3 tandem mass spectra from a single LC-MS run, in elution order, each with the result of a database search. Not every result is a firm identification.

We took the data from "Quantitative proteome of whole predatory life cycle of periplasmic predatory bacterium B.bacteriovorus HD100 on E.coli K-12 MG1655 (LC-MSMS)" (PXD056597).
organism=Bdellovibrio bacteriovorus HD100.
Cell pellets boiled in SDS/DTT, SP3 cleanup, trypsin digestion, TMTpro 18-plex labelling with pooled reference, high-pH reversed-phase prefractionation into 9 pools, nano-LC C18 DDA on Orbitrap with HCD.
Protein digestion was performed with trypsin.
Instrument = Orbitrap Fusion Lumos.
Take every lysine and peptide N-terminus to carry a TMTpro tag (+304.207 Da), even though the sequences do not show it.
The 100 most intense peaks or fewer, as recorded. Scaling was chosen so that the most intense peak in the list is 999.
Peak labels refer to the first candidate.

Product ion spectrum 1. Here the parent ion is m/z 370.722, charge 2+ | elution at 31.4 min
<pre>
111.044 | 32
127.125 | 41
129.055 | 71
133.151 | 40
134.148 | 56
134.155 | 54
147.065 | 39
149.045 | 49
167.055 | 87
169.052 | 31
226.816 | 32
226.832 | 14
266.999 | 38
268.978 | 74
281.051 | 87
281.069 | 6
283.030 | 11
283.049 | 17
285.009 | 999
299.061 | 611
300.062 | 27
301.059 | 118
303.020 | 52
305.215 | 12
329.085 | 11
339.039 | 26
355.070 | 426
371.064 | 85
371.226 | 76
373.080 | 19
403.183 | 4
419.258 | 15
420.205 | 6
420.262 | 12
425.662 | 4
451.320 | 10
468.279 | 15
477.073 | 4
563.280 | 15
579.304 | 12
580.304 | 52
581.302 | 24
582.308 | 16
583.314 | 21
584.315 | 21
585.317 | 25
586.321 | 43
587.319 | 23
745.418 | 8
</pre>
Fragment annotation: no assignments
Call: no confident match
Observed mass: 739.429 Da

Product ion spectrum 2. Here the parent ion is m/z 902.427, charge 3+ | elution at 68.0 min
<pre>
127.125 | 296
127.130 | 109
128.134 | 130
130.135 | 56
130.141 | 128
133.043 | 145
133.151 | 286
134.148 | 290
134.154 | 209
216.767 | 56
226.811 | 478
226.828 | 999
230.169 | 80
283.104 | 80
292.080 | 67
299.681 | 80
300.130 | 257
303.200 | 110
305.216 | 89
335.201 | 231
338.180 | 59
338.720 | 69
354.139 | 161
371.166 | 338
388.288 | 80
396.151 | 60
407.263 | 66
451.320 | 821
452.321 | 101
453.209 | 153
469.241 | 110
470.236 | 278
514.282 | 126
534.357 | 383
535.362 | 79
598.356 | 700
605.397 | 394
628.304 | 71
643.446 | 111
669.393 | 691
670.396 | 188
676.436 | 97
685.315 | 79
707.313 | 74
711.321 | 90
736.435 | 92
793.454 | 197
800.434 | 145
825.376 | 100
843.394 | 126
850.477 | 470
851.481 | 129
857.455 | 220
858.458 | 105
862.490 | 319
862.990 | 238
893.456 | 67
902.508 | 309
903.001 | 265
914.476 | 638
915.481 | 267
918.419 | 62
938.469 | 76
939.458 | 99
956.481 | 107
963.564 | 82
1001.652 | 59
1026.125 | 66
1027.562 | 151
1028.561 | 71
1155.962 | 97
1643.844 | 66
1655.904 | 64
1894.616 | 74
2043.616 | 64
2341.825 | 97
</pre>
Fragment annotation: no assignments
Call: not identified
Observed mass: 2704.259 Da

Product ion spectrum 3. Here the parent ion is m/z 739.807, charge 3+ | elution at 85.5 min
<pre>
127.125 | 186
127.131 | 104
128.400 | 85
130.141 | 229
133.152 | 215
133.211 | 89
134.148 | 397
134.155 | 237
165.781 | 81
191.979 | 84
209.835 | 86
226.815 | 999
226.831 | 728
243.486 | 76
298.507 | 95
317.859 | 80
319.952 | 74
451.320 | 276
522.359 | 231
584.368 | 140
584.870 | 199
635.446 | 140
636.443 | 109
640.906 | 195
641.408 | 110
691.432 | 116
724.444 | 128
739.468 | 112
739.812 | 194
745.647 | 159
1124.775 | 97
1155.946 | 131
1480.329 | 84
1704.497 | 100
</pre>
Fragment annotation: no assignments
Call: unknown
Observed mass: 2216.399 Da